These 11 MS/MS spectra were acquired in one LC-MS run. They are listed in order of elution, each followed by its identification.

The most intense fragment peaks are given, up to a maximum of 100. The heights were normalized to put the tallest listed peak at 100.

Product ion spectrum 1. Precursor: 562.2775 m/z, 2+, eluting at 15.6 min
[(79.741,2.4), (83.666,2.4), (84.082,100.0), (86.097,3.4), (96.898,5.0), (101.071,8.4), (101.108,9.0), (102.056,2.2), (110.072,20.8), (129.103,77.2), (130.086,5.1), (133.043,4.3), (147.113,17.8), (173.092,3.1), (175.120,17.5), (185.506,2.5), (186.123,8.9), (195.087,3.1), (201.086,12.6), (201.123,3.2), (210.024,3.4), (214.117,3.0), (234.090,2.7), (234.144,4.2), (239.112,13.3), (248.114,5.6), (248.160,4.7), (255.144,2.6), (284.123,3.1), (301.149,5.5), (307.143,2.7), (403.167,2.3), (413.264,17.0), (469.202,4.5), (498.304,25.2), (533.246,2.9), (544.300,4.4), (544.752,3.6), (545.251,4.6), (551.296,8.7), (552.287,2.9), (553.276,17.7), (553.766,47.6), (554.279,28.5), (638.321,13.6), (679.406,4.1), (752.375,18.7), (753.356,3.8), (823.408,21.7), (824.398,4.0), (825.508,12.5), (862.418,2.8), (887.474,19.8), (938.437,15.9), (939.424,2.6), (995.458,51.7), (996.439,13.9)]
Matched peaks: imm. K-NH3 (84.082); a1 (101.108); y1 (175.120); b2 (186.123); b3-NH3 (284.123); b3 (301.149); b5-NH3 (469.202); y4 (551.296); parent-H2O^2 (553.276); parent-NH3^2 (553.766); y5 (638.321); y6 (752.375); y7 (823.408); y8 (938.437); y9 (995.458)
Ranking:
- KGDANSYNVR | 0.99
Modifications: none
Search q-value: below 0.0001
Measured neutral mass: 1122.540 Da

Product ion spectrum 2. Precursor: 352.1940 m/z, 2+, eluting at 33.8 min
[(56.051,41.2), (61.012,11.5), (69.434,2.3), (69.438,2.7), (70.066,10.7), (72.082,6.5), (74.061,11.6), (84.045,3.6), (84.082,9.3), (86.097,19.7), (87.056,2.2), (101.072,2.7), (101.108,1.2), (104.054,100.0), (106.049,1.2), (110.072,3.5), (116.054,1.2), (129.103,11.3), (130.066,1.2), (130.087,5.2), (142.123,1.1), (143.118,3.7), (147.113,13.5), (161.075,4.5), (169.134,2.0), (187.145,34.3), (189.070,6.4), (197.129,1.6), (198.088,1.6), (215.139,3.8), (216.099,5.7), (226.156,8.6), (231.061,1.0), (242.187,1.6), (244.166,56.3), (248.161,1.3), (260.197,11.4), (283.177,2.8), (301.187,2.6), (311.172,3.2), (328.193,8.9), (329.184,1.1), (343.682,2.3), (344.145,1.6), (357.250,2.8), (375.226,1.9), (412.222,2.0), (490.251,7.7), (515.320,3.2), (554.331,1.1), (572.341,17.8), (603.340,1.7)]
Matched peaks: imm. P (70.066); imm. T (74.061); imm. K-NH3 (84.082); imm. L/I (86.097); imm. K (101.108); imm. M (104.054); y1-H2O (129.103); y1-NH3 (130.087); y1 (147.113); a2 (161.075); internal-TL-CO (187.145); b2 (189.070); internal-TL-H2O (197.129); internal-GGT-H2O (198.088); internal-TL (215.139); internal-GGT (216.099); y2-H2O (226.156); y2 (244.166); internal-GGTL (329.184); parent-NH3^2 (343.682); y3 (357.250); y5 (515.320); y6-H2O (554.331); y6 (572.341)
Ranking:
- MGGTLPK | 0.99
Modifications: none
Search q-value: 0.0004
Measured neutral mass: 702.373 Da

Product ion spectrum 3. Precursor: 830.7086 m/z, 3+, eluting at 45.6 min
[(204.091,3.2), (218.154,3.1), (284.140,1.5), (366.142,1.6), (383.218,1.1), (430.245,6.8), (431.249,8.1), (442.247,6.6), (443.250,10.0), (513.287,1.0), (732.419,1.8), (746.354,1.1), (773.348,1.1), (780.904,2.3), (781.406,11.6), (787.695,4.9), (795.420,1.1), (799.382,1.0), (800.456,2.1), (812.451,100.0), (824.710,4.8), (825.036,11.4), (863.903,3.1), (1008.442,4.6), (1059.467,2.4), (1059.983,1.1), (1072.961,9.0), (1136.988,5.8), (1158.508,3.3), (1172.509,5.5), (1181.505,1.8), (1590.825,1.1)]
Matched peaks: y2 (218.154); y12^2 (746.354); b7 (773.348); y20^3 (787.695); b14^2 (799.382); parent-H2O^3 (824.710); parent-NH3^3 (825.036); b15^2 (863.903); b17^2 (1008.442); b18^2 (1072.961); b19^2 (1136.988); b20^2 (1172.509)
Ranking:
- EGMRANNPEQNRLSEC[+57.0215]EEQAK | 0.90
Modifications: carbamidomethylation on C16
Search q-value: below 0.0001
Measured neutral mass: 2489.104 Da

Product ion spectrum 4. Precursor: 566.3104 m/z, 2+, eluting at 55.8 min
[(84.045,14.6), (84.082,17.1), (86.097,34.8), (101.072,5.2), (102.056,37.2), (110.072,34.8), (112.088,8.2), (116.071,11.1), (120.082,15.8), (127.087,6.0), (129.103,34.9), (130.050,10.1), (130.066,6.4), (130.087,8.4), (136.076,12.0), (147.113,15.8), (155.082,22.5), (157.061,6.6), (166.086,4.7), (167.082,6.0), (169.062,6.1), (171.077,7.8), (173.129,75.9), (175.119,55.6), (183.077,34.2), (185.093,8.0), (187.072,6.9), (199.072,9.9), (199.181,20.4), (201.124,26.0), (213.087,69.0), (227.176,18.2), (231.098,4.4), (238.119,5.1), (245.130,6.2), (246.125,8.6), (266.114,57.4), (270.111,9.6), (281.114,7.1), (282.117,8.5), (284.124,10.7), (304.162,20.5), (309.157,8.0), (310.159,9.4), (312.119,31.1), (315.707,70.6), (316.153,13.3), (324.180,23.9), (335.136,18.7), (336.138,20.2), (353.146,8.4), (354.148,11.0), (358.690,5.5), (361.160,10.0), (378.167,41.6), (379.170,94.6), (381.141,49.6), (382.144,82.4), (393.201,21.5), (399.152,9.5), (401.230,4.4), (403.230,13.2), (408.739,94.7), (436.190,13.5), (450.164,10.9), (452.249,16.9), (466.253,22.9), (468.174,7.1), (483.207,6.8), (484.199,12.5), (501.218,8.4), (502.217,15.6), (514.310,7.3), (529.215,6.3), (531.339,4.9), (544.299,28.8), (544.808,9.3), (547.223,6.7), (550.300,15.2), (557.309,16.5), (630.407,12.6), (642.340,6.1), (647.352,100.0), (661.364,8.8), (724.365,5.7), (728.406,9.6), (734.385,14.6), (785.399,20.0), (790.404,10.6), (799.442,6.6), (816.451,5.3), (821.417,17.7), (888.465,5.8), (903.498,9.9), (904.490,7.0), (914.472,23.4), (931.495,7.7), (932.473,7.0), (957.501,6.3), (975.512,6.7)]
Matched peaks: imm. L/I (86.097); imm. R-NH3 (112.088); a2 (173.129); y1 (175.119); b2 (201.124); y5^2 (315.707); b3 (316.153); y3-NH3 (401.230); y7^2 (408.739); y8^2 (466.253); b5 (502.217); y4-NH3 (514.310); y4 (531.339); parent-H2O^2 (557.309); y5 (630.407); y6-NH3 (728.406); y7-NH3 (799.442); y8-NH3 (914.472); y8 (931.495); b9 (957.501)
Ranking:
- TVDADVLSRR | 0.98
Modifications: none
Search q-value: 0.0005
Measured neutral mass: 1130.606 Da

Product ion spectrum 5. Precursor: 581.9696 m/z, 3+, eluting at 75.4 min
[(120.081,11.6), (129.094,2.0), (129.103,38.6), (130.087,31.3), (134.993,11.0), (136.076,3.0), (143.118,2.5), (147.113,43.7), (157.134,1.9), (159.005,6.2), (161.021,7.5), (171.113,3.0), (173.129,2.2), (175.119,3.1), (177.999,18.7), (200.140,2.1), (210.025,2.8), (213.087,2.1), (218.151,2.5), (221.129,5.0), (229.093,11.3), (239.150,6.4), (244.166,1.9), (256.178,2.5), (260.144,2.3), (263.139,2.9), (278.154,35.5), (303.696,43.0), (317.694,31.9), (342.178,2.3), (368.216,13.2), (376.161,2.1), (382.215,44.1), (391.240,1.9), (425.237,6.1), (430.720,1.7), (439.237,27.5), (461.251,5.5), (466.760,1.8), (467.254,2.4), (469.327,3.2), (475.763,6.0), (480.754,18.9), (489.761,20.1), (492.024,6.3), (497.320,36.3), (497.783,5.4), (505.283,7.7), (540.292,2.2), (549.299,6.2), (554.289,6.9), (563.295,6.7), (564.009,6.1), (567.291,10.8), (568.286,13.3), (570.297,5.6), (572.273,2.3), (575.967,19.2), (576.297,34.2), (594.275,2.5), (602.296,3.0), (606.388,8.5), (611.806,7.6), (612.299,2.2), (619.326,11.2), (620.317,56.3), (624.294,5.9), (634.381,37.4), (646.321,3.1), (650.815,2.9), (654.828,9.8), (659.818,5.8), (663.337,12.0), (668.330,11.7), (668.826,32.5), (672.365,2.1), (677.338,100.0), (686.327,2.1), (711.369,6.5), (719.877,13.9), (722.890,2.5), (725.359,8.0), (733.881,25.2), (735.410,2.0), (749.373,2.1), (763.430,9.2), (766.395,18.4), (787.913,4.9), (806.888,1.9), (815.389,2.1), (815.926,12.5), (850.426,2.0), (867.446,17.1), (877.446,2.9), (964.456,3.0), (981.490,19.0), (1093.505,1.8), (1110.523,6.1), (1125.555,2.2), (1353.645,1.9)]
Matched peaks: b2-NH3^2 (120.081); y1-H2O (129.103); y1-NH3 (130.087); y1 (147.113); internal-NN (229.093); b2-NH3 (239.150); b2 (256.178); y2-H2O (260.144); y2 (278.154); b5^2 (317.694); internal-NNI (342.178); internal-FNN (376.161); b6^2 (382.215); y3 (391.240); b7-NH3^2 (430.720); b7^2 (439.237); a4 (469.327); b8-H2O^2 (480.754); b8^2 (489.761); b4 (497.320); y4 (505.283); b9-H2O^2 (554.289); b9^2 (563.295); parent-H2O^3 (575.967); parent-NH3^3 (576.297); y5-NH3 (602.296); a5 (606.388); b10-NH3^2 (611.806); y5 (619.326); b10^2 (620.317); y10^2 (624.294); b5 (634.381); b11-H2O^2 (668.330); b11-NH3^2 (668.826); b11^2 (677.338); b12-NH3^2 (725.359); b12^2 (733.881); y6-NH3 (749.373); b6 (763.430); y6 (766.395); y7 (867.446); y8-NH3 (964.456); y8 (981.490); y9-NH3 (1093.505); y9 (1110.523)
Ranking:
- VRLQHENTFNNIMK | 0.99
Modifications: none
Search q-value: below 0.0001
Measured neutral mass: 1742.887 Da

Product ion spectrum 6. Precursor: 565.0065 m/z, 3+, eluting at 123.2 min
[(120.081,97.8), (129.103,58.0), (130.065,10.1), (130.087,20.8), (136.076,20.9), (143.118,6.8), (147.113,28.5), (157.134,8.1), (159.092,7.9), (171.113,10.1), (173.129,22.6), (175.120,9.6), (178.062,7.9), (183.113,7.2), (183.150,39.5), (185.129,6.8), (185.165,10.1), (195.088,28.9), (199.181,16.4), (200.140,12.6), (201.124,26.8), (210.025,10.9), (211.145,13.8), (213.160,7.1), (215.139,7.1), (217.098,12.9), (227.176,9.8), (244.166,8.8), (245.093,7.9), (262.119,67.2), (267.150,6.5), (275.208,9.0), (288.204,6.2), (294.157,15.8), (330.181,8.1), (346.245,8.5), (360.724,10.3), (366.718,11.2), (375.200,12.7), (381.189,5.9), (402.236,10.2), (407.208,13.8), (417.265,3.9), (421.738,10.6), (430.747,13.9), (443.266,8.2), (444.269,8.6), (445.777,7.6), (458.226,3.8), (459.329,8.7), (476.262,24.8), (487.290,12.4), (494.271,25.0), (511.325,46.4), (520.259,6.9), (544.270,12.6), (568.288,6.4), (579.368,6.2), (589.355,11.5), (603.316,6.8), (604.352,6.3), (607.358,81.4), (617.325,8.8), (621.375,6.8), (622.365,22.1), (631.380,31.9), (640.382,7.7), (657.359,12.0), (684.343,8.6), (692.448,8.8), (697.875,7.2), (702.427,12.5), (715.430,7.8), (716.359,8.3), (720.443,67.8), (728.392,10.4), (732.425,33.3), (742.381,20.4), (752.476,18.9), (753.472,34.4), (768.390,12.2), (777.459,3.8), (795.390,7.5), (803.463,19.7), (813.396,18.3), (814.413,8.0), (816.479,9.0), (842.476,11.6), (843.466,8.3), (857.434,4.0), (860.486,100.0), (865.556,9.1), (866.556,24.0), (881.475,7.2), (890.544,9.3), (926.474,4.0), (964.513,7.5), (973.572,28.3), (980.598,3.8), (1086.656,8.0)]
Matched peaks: y1-H2O (129.103); y1-NH3 (130.087); internal-LG-CO (143.118); y1 (147.113); internal-LA-CO (157.134); internal-LG (171.113); internal-SI-CO (173.129); internal-SI-H2O (183.113); internal-LA (185.129); b2 (195.088); internal-II-CO (199.181); internal-AK (200.140); internal-SI (201.124); internal-II (227.176); y2 (275.208); b3 (294.157); y3 (346.245); b7^2 (360.724); y7^2 (366.718); b4 (381.189); y8^2 (402.236); b8^2 (417.265); y9-H2O^2 (421.738); y9^2 (430.747); b9^2 (445.777); y4 (459.329); b5-H2O (476.262); y10^2 (487.290); b5 (494.271); b6 (607.358); y6 (631.380); a7 (692.448); b7-H2O (702.427); b7 (720.443); y7 (732.425); y8 (803.463); y9-H2O (842.476); y9-NH3 (843.466); y9 (860.486); b9 (890.544); y10 (973.572); y11 (1086.656)
Ranking:
- GHVSIILLGATGDLAKK | 0.99
Modifications: none
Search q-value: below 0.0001
Measured neutral mass: 1691.998 Da
Looks chimeric with: VLEPEAAEEALENGPK [z=3] - b2 (213.160); y2 (244.166); y5 (544.270); y6 (657.359); y7 (728.392); y8 (857.434)

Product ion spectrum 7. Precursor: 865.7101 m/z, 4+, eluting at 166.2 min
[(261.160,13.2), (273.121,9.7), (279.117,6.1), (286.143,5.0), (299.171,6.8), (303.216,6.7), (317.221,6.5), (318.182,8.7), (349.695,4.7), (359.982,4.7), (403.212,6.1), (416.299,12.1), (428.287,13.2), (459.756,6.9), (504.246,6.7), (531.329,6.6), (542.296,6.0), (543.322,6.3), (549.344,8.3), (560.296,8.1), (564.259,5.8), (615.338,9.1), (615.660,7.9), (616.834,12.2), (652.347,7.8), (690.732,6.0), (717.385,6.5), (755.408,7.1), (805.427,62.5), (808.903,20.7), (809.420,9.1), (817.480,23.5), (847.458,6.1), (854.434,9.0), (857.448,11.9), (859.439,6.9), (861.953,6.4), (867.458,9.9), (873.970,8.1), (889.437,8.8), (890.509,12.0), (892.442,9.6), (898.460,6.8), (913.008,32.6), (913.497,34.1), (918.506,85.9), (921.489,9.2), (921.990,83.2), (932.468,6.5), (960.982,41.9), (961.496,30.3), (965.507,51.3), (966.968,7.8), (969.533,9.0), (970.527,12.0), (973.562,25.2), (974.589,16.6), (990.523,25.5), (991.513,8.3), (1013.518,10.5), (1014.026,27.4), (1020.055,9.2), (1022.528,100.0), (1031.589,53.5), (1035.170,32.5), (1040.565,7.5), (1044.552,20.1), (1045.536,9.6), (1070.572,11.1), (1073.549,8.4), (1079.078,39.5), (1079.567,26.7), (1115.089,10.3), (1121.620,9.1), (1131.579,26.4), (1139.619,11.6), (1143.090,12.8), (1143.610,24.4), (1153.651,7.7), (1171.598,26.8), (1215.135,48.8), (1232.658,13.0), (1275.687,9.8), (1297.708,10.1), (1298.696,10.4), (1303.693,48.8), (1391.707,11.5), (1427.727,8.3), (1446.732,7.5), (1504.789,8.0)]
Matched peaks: internal-SGGA (273.121); internal-AIN (299.171); y2 (303.216); b7^2 (403.212); y3 (416.299); b8^2 (459.756); y4 (531.329); b12^2 (616.834); b13^2 (652.347); y6 (717.385); b7 (805.427); b16^2 (809.420); a8 (890.509); b8 (918.506); b18^2 (921.990); y18^2 (965.507); b19-H2O^2 (969.533); y19-H2O^2 (1013.518); y19-NH3^2 (1014.026); y19^2 (1022.528); b9 (1031.589); y10 (1044.552); y20-NH3^2 (1070.572); y20^2 (1079.078); y11 (1131.579); y23-CH4SO^2 (1139.619); y22^2 (1143.090); y23^2 (1171.598); y24^2 (1215.135); b12 (1232.658); b13 (1303.693); y13 (1391.707); y14 (1504.789)
Ranking:
- AYVSREVILSGGAINSPQLLM[+15.9949]LSGVGNADDLRK | 0.99
Modifications: oxidation on M21
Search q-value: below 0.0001
Measured neutral mass: 3458.811 Da

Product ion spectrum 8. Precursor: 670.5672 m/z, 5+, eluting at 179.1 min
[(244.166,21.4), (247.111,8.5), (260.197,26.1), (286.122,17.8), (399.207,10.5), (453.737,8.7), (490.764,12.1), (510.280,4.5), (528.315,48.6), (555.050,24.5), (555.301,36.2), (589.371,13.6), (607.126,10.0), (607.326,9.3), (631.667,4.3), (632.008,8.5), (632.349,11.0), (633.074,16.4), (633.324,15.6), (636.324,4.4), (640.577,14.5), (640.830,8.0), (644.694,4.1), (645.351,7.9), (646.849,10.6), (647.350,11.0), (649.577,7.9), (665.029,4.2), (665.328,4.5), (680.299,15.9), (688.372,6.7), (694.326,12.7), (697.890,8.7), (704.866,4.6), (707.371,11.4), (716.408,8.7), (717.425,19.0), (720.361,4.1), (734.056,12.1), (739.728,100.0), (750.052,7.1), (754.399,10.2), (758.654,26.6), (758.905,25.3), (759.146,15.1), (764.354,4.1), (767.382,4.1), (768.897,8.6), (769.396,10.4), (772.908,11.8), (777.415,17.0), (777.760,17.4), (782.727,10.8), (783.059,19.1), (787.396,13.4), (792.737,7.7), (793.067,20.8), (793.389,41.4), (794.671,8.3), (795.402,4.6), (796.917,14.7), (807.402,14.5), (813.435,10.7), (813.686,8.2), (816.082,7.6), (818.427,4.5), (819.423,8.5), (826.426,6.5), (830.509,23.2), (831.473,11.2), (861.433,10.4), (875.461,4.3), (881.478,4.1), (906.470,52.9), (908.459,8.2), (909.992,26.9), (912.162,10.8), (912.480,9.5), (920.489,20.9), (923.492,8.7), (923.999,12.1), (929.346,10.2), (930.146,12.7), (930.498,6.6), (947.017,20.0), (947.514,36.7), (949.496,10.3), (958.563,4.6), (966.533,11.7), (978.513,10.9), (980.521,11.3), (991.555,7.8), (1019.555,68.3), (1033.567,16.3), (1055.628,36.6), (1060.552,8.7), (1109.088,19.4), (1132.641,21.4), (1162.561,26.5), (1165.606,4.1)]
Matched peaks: internal-PGM (286.122); internal-LPGM (399.207); b9^2 (453.737); b10^2 (510.280); y9^2 (528.315); y5 (589.371); y18^3 (644.694); b7 (680.299); y19^3 (688.372); y20^3 (707.371); y6 (717.425); y21^3 (739.728); y22^3 (777.415); b8 (793.389); y7 (830.509); y16^2 (881.478); b9 (906.470); y17^2 (909.992); b19^2 (930.498); y8 (958.563); y18^2 (966.533); a10 (991.555); b10 (1019.555); y9 (1055.628); y20^2 (1060.552); y21^2 (1109.088); b11 (1132.641)
Ranking:
- VGEGEHAILLLPGMLGSGKTDFAPQLQSLNKK | 0.99
Modifications: none
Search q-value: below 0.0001
Measured neutral mass: 3347.800 Da

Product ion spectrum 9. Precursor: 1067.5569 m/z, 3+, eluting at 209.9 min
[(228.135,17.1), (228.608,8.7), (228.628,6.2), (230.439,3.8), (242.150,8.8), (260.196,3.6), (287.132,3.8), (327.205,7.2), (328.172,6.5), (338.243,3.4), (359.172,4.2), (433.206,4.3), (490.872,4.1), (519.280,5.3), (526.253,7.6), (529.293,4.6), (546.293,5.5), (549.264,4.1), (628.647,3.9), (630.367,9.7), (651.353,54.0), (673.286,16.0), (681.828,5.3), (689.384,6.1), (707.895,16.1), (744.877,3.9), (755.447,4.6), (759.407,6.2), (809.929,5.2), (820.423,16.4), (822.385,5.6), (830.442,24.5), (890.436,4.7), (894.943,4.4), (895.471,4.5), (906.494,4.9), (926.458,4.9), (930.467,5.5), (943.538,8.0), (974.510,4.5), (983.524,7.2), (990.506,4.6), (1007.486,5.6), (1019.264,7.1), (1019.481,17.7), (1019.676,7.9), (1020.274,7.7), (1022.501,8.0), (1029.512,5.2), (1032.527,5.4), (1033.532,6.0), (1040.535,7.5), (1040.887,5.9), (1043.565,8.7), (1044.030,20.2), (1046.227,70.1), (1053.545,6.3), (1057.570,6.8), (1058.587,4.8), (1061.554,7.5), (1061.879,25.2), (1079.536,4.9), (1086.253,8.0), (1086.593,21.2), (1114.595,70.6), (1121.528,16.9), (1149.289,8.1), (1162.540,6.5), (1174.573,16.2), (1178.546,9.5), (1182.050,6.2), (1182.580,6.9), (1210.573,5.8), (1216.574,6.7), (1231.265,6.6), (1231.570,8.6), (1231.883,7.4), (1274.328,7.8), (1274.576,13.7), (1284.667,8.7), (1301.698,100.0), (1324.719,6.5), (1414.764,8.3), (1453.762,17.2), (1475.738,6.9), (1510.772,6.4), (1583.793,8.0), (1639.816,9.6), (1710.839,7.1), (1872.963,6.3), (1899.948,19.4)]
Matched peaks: internal-NL (228.135); b3-H2O (328.172); internal-PFN (359.172); internal-PLEEG (526.253); y9^2 (529.293); y5 (630.367); y11^2 (651.353); internal-PLEEGM[+15.9949] (673.286); y12^2 (707.895); y6 (759.407); y14^2 (809.929); b15^2 (820.423); y7 (830.442); b8 (930.467); y8 (943.538); b18-NH3^2 (990.506); y9-NH3 (1040.535); b9 (1043.565); y18^2 (1044.030); y9 (1057.570); parent-H2O^3 (1061.554); parent-NH3^3 (1061.879); y19^2 (1079.536); a10 (1086.593); b10 (1114.595); y11-NH3 (1284.667); y11 (1301.698); b12 (1324.719); y12 (1414.764); b13 (1453.762); b15 (1639.816); b17 (1899.948)
Ranking:
- MTLADIERIAPLEEGM[+15.9949]LPFNLAEAQRQK | 0.99
Modifications: oxidation on M16
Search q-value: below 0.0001
Measured neutral mass: 3199.649 Da

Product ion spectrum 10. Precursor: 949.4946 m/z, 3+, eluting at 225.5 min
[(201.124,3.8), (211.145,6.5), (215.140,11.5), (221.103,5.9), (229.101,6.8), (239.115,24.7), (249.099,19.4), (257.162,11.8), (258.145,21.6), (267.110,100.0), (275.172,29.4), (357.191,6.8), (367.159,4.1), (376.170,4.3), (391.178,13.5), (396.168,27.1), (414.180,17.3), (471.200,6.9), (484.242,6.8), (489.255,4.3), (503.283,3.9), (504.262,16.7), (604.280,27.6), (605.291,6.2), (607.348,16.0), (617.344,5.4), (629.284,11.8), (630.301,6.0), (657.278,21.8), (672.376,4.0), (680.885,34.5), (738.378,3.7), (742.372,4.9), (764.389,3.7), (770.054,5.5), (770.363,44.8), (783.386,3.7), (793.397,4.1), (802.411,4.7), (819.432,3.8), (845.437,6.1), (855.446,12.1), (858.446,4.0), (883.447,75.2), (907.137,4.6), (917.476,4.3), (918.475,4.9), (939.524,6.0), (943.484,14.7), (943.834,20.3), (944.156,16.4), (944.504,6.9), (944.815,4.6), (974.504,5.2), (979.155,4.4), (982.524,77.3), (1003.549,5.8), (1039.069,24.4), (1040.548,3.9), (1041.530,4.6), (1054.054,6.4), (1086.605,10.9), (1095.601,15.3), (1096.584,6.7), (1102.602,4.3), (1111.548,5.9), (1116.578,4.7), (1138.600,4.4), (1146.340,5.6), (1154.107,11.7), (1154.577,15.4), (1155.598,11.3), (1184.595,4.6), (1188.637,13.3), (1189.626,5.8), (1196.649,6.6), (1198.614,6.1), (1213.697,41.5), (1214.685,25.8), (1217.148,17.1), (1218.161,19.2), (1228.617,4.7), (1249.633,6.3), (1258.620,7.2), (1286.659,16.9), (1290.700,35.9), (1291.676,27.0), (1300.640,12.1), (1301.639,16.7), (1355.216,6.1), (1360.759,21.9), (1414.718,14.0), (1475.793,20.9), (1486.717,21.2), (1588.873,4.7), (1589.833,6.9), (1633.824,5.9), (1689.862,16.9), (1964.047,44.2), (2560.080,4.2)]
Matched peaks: internal-LS (201.124); internal-IP (211.145); internal-PM (229.101); a2 (239.115); b2-H2O (249.099); y2-H2O (257.162); y2-NH3 (258.145); b2 (267.110); y2 (275.172); internal-GWI (357.191); internal-PMF (376.170); internal-FGW (391.178); b3-H2O (396.168); b3 (414.180); b4 (471.200); internal-IPMF (489.255); y4 (503.283); internal-FGWI (504.262); internal-PMFLD (604.280); y10^2 (607.348); a5 (629.284); b5 (657.278); y11-NH3^2 (672.376); y11^2 (680.885); a6 (742.372); b6 (770.363); b7 (883.447); parent-H2O^3 (943.484); parent-NH3^3 (943.834); y16^2 (982.524); y8 (1003.549); y17^2 (1039.069); y18-H2O^2 (1086.605); y18^2 (1095.601); b9 (1111.548); y19^2 (1188.637); y10-NH3 (1196.649); y10 (1213.697); y20^2 (1217.148); b10 (1258.620); b21^2 (1286.659); y21^2 (1290.700); y22^2 (1355.216); y11 (1360.759); y12 (1475.793); b12 (1486.717); y13 (1588.873); y16 (1964.047)
Ranking:
- HEFGWIIPMFLDFPLSERKLDQK | 0.99
Modifications: none
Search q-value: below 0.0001
Measured neutral mass: 2845.462 Da

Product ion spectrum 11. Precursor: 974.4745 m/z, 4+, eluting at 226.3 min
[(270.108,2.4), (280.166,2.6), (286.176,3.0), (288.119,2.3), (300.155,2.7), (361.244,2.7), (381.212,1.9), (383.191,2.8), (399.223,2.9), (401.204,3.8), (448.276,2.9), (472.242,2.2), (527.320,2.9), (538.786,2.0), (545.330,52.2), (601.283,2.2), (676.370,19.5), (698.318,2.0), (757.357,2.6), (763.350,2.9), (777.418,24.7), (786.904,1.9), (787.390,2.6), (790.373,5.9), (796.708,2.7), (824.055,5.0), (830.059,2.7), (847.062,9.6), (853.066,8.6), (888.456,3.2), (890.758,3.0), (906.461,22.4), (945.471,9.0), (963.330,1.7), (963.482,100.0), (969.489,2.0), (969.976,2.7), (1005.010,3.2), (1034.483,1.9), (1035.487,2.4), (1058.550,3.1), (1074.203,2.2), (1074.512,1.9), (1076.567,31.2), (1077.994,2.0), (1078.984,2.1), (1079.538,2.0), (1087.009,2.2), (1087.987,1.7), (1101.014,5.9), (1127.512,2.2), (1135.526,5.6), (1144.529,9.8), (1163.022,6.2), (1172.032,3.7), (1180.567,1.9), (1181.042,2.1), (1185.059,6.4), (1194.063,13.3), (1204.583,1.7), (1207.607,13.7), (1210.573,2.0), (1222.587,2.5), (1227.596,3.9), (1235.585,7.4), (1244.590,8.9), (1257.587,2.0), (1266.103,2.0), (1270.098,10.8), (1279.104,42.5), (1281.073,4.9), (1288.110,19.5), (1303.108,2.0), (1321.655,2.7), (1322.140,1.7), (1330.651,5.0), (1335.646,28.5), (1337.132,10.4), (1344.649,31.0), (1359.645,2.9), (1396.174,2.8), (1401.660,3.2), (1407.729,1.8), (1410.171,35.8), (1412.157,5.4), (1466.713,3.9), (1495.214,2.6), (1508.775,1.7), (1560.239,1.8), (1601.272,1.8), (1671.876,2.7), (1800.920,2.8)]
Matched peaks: internal-GET-H2O (270.108); b3 (286.176); internal-GET (288.119); internal-LAD (300.155); y3 (361.244); b4-H2O (383.191); internal-PSIT (399.223); b4 (401.204); y4 (448.276); b5 (472.242); y5-H2O (527.320); y10^2 (538.786); y5 (545.330); b6 (601.283); y6 (676.370); y7 (777.418); b15^2 (786.904); y8 (906.461); y9-H2O (945.471); y9 (963.482); parent-H2O^4 (969.976); y10-H2O (1058.550); y10 (1076.567); y34^3 (1227.596); b26-NH3^2 (1401.660); b26^2 (1410.171); b27^2 (1466.713); b28^2 (1495.214); b30-H2O^2 (1601.272); b16 (1671.876); b17 (1800.920)
Ranking:
- TLADAEGDVFRGLQVVEH[+15.9949]AC[+57.0215]SVTSLM[+15.9949]LGETMPSITK | 0.90
Modifications: oxidation on H18, carbamidomethylation on C20 and oxidation on M26
Measured neutral mass: 3893.869 Da

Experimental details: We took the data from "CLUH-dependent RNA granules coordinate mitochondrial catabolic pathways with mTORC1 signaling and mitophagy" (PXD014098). The sample analysed here came from Mus musculus. Recorded for this sample: material: primary hepatocytes; genotype: liver-specific Cluh knockout. enzyme=trypsin. Measured on Q Exactive (HCD).